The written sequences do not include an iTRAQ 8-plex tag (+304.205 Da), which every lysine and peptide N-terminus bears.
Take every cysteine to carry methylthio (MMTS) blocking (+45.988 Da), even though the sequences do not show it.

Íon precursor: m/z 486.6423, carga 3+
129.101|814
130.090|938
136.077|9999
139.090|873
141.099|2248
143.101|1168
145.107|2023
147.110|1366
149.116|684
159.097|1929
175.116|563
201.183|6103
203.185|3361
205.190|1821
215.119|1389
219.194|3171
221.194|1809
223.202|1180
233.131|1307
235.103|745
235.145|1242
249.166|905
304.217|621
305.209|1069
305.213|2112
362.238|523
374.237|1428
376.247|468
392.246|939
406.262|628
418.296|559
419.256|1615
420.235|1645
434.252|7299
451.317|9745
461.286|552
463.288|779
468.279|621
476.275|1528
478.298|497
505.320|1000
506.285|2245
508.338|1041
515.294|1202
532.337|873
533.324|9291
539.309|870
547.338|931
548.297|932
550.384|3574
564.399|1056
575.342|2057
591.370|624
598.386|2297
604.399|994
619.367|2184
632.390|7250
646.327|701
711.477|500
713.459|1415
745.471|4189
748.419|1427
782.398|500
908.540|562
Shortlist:
1. EVVLYVK - 99%
Elemental formula: C55[13C]14H116N14[15N]2O17
Precursor mass error: -4.4 ppm
From protein: eIF5-mimic protein 1 (BZW2, Q9Y6E2)
Neutral mass: 1456.905 Da
Stretches of unproven order: none
Annotation: 136.077 [immonium Y]; 451.317 [y1]; 533.324 [b2]; 434.252 [b1]; 632.390 [b3]; 745.471 [b4]; 550.384 [y2]; 305.213 [cleaved tag]; 713.459 [y3]; 505.320 [a2]; 604.399 [a3]; 406.262 [a1]; 908.540 [b5]

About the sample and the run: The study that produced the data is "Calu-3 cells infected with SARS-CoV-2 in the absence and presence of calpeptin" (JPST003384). Taxon: Homo sapiens. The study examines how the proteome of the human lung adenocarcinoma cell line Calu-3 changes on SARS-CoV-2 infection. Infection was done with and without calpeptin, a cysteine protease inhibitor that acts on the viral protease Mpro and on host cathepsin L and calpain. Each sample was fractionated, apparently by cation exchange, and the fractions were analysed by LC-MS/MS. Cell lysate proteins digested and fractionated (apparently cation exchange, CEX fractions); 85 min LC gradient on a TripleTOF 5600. Sample conditions: strain: Calu-3; material: cells. Digestion protease: trypsin. Data acquired on TripleTOF 5600.